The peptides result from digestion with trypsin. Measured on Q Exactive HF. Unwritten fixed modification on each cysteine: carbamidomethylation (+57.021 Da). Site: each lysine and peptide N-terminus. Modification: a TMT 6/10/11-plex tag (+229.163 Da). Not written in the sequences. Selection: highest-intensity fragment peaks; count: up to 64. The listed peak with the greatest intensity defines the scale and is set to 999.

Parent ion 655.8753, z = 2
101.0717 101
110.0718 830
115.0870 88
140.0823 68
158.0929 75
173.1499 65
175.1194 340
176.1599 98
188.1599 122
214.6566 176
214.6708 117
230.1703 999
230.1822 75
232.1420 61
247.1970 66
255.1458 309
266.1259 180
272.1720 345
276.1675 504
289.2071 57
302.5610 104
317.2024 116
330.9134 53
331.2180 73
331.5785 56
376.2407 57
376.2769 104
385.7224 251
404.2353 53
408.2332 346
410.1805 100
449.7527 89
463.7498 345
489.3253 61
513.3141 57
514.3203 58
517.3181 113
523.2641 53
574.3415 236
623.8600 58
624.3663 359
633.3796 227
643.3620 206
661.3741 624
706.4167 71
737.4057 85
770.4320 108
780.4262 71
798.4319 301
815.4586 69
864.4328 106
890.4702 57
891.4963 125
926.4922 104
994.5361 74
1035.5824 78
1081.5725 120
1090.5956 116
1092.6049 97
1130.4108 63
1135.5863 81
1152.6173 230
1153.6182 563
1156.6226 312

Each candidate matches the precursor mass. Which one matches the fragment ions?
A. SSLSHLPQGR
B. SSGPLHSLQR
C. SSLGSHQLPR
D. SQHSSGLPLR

SSLGSHQLPR, candidate C.

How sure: firm, 99%
Fragment matches: y1 175.12, y2 272.17, y4 513.31, y6 737.41, y9 994.54, b1 317.20, b2 404.24, b3 517.32, b4 574.34, b5 661.37, b6 798.43, b7 926.49, b7++ 463.75, y1-NH3 158.09, y2-NH3 255.15, b5-H2O 643.36, b6-H2O 780.43, a1 289.21, a2 376.24, a3 489.33, a5 633.38, a6 770.43, internal-GSHQ 410.18, immonium Q 101.07, immonium H 110.07, tag ion 230.17